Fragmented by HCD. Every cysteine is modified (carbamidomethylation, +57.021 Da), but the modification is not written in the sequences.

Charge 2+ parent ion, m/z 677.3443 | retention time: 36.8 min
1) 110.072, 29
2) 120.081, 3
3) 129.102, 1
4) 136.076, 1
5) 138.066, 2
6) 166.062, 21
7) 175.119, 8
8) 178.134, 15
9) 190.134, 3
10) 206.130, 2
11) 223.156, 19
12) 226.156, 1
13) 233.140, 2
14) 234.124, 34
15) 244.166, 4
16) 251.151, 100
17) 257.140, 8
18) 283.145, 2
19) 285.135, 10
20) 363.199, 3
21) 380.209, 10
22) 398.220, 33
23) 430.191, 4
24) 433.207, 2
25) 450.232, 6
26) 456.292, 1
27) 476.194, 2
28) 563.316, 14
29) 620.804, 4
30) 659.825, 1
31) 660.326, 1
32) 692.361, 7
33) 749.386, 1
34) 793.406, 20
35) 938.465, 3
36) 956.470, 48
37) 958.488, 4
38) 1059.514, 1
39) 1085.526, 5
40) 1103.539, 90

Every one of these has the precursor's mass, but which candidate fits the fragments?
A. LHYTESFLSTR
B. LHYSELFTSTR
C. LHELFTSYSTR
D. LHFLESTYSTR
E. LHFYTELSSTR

Option E: LHFYTELSSTR. Matched b and y ions by option: 5 for A, 5 for B, 5 for C, 7 for D and 11 for E.

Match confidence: 99%
Peak labels: immonium H at 110.072, immonium F at 120.081, immonium Y at 136.076, y1 at 175.119, a2 at 223.156, b2-H2O at 233.140, b2 at 251.151, internal HF-CO at 257.140, internal HF at 285.135, y3 at 363.199, b3-H2O at 380.209, b3 at 398.220, y4-NH3 at 433.207, y4 at 450.232, y5 at 563.316, y10²⁺ at 620.804, y6 at 692.361, y7 at 793.406, y8-H2O at 938.465, y8 at 956.470, y9-H2O at 1085.526, y9 at 1103.539